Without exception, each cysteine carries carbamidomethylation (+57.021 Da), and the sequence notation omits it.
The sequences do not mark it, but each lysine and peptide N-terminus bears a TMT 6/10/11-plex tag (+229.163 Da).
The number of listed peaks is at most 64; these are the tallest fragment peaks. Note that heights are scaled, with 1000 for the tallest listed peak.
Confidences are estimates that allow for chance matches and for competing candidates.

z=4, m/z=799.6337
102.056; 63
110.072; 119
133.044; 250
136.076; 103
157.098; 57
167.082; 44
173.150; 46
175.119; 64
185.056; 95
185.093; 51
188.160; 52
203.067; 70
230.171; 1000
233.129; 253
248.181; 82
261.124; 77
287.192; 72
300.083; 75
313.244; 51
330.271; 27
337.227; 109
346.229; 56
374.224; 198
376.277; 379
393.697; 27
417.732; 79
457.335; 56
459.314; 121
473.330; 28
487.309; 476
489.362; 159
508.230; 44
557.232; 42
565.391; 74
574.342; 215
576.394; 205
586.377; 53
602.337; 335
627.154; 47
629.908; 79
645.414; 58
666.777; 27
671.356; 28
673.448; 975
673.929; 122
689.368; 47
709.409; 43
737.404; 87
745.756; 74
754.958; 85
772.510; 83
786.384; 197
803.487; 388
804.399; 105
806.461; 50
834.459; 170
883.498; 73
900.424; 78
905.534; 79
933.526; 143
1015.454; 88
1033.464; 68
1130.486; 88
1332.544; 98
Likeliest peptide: GSLDS[+79.9663]DNDDSDCPYSEKVPSIK
How sure: 65%
Other candidates: GSLDSDNDDS[+79.9663]DCPYSEKVPSIK, 35%
Protein: Electrogenic sodium bicarbonate cotransporter 1 (Slc4a4, O88343)
Taxon: Mus musculus
Neutral mass: 3194.506 Da
Fragment ions for the leading candidate: 376.277 -> y1 +K; 489.362 -> y2 +I; 576.394 -> y3 +S; 673.448 -> y4 +P; 337.227 -> y4^2; 772.510 -> y5 +V; 565.391 -> y6^2 +K; 629.908 -> y7^2 +E; 754.958 -> y9^2 +YS; 803.487 -> y10^2 +P; 883.498 -> y11^2 +C; 287.192 -> b1 +G; 374.224 -> b2 +S; 487.309 -> b3 +L; 602.337 -> b4 +D; 671.356 -> b5-98; 786.384 -> b6-98; 900.424 -> b7-98; 1015.454 -> b8-98; 1130.486 -> b9-98; 1332.544 -> b11-98; 346.229 -> a2; 459.314 -> a3; 574.342 -> a4; 157.098 -> int PS-28; 167.082 -> int PS-18; 185.056 -> int DS-18; 185.093 -> int PS; 203.067 -> int DS; 233.129 -> int PY-28; 261.124 -> int PY; 457.335 -> int KV; 586.377 -> int EKV; 737.404 -> int YSEK; 834.459 -> int PYSEK; 933.526 -> int PYSEKV; 102.056 -> immonium E; 133.044 -> immonium C(cam); 136.076 -> immonium Y; 230.171 -> whole tag

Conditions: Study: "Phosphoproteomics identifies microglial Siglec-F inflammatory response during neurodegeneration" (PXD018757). The sample under study is from Mus musculus. Phosphoproteomics of mouse models of neurodegeneration (CK-p25, 5XFAD, Tau P301S) in hippocampus and cortex, compared with wild-type or control mice. TMT-multiplexed peptides were enriched for phosphotyrosine, MAPK/CDK substrate motifs or global phosphopeptides. The sample: method: TMT labelled, phosphopeptide enrichment, LC-MS/MS. Peptides were produced with trypsin as the protease. The fragments were produced by HCD.